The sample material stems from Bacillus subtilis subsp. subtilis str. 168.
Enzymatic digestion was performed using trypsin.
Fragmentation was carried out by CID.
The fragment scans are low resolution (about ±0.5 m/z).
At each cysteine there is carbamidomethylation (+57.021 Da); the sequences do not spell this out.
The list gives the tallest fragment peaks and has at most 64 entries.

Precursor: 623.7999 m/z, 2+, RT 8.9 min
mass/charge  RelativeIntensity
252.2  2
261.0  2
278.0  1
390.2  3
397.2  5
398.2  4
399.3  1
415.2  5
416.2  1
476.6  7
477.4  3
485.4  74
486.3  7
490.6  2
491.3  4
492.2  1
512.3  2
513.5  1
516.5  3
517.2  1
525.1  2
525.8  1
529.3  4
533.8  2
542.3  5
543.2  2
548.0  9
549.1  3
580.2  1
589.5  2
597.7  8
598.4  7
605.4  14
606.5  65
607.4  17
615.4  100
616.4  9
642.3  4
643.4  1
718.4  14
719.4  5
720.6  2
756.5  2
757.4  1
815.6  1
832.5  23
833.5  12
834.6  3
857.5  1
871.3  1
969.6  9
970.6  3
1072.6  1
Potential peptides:
- YNHNLNTSQR, 99%
Mods: none | Monoisotopic mass: 1245.5850 Da | Error: +0.2 ppm | Bonds covered: 8 of 9 | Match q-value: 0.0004 | Organism: Bacillus subtilis
Marked peaks:
ion	m/z
y_3	390.2
b_3-H2O	397.2
b_3	415.2
b_3 13C	416.2
y_8^2	485.4
y_4	491.3
y_4 13C	492.2
b_4-NH3	512.3
b_4	529.3
y_9^2	542.3
y_5	605.4
b_5	642.3
b_5 13C	643.4
y_6	718.4
y_6 13C	719.4
b_6	756.5
b_6 13C	757.4
y_7	832.5
y_7 13C	833.5
y_8	969.6
y_8 13C	970.6
b_9	1072.6